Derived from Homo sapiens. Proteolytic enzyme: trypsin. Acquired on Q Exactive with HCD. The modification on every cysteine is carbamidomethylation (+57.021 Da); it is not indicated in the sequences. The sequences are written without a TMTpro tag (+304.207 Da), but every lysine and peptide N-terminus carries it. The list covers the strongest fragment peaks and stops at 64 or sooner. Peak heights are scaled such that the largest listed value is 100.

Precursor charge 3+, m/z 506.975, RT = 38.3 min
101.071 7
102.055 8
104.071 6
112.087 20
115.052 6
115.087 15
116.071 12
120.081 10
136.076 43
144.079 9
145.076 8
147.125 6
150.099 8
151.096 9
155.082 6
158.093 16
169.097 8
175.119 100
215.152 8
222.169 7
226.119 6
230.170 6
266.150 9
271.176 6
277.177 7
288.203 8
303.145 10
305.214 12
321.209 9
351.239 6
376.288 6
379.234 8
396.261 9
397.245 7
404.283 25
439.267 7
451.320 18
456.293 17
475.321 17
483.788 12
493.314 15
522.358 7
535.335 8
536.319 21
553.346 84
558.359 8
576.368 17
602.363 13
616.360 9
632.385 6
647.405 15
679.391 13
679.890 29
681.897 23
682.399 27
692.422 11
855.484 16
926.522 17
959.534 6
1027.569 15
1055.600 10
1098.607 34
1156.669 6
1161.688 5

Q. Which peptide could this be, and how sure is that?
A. VATAYRPPALR, 99%

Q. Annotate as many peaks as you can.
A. 175.119: y1, 288.203: y2, 456.293: y4, 553.346: y5, 277.177: y5 2+, 404.283: b1, 475.321: b2, 576.368: b3, 647.405: b4, 483.788: b6 2+, 616.360: b9 2+, 158.093: y1-NH3, 271.176: y2-NH3, 439.267: y4-NH3, 536.319: y5-NH3, 692.422: y6-NH3, 855.484: y7-NH3, 926.522: y8-NH3, 1027.569: y9-NH3, 1098.607: y10-NH3, 558.359: b3-H2O, 376.288: a1, 169.097: int PA, 266.150: int PPA, 379.234: int PPAL, 112.087: Imm-R-NH3, 136.076: Imm-Y, 305.214: intact tag

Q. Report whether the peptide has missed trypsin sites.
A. The peptide contains none.

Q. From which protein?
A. Eukaryotic translation initiation factor 2A (EIF2A, Q9BY44), residues 442 to 452.

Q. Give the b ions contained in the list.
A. b1, b2, b3, b4, b6 and b9.

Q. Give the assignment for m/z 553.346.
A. m/z 553.346 corresponds to y5, i.e. the last 5 residues (PPALR), charge 1+.